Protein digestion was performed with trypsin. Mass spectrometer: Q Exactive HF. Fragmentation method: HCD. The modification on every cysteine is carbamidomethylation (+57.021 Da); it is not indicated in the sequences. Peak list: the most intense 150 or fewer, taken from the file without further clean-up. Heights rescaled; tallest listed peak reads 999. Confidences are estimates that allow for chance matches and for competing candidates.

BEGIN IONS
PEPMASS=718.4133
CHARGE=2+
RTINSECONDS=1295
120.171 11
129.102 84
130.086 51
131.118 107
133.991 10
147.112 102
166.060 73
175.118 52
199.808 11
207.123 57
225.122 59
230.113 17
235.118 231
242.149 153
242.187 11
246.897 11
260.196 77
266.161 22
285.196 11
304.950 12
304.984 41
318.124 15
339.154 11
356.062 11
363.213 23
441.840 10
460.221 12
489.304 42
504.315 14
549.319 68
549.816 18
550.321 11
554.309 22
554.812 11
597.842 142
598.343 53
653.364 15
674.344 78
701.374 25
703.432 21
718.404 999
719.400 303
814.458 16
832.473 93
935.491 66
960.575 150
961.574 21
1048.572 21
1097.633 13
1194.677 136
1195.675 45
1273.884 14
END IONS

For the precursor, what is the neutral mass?
Take the m/z, subtract 1.00728, multiply what remains by 2, and you get 1434.812 Da.

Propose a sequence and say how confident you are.
LQPHKETLTQIK
Chance of being right: 99%
Other candidates: -

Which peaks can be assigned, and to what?
y1-H2O 129.102 | y1-NH3 130.086 | y1 147.112 | internal-PH-CO 207.123 | b2-NH3 225.122 | internal-TQ 230.113 | internal-PH 235.118 | b2 242.149 | y2-H2O 242.187 | y2 260.196 | internal-HK 266.161 | internal-PHK 363.213 | y4 489.304 | y9^2+ 549.319 | y9^2+ iso1 549.816 | y9^2+ iso2 550.321 | y10^2+ 597.842 | y10^2+ iso1 598.343 | y11-NH3^2+ 653.364 | y6 703.432 | y7-H2O 814.458 | y7 832.473 | y8 960.575 | y8 iso1 961.574 | b9 1048.572 | y9 1097.633 | y10 1194.677 | y10 iso1 1195.675

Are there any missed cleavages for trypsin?
n = 1; after K5.

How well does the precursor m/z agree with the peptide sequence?
Theoretical m/z = 718.4170, thus error = -5.2 ppm.

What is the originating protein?
Deoxynucleotidyltransferase terminal-interacting protein 2 (Dnttip2, Q8R2M2), residues 587 to 598.

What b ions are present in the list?
b2 and b9.